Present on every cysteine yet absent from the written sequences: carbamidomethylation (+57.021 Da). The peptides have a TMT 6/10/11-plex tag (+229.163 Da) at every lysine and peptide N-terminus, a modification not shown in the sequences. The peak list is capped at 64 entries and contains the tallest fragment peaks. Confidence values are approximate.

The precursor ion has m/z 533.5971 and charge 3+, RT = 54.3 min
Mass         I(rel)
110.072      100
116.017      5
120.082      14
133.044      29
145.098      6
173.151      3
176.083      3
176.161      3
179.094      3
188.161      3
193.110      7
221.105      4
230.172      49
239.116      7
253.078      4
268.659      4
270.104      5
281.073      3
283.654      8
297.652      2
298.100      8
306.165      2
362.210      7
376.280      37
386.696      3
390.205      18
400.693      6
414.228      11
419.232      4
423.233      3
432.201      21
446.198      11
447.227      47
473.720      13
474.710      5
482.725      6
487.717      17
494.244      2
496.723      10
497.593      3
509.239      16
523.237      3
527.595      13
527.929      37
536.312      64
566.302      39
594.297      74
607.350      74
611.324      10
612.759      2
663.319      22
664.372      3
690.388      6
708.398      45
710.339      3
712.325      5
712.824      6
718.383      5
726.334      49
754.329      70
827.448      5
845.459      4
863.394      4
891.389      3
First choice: CGFCHTACK (confidence 99%)
PTMs: only the fixed ones
Calculated monoisotopic mass: 1597.7569 Da
Share of listed intensity explained: 79%
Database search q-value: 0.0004
From protein: Glycolate oxidase iron-sulfur subunit (Dhaf_4384, B8FVI7)
Location: 17-25
Measured neutral mass: 1597.769 Da
Order not shown by the fragments: none
Labelled peaks: imm. H at 110.072, imm. F at 120.082, imm. C(cam) at 133.044, internal HT-H2O at 221.105, tag ion at 230.172, internal HT at 239.116, y2++ at 268.659, internal CH-CO at 270.104, internal CH at 298.100, a1 at 362.210, y1 at 376.280, b1 at 390.205, y5-H2O++ at 414.228, a2 at 419.232, y5++ at 423.233, b5++ at 446.198, b2 at 447.227, b6-H2O++ at 487.717, y6-H2O++ at 494.244, b6++ at 496.723, b7-H2O++ at 523.237, precursor-H2O+++ at 527.595, y2 at 536.312, a3 at 566.302, b3 at 594.297, y3 at 607.350, y4-H2O at 690.388, y4 at 708.398, a4 at 726.334, b4 at 754.329, y5-H2O at 827.448, y5 at 845.459, a5 at 863.394, b5 at 891.389

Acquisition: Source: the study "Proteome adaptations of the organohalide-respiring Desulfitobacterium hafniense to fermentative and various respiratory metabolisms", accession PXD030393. The sample was prepared from Desulfitobacterium hafniense DCB-2. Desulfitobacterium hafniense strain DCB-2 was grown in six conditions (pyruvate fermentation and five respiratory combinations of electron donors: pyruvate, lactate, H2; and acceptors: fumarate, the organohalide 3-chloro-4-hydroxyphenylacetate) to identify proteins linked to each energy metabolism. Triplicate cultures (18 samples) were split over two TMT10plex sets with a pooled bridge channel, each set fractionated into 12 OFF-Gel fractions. The sample: strain: DCB-2; material: cells; extract: OFF-Gel peptide fraction; fraction: 12. Cleavage enzyme: trypsin. Fragmentation: HCD; instrument: Orbitrap Fusion Lumos.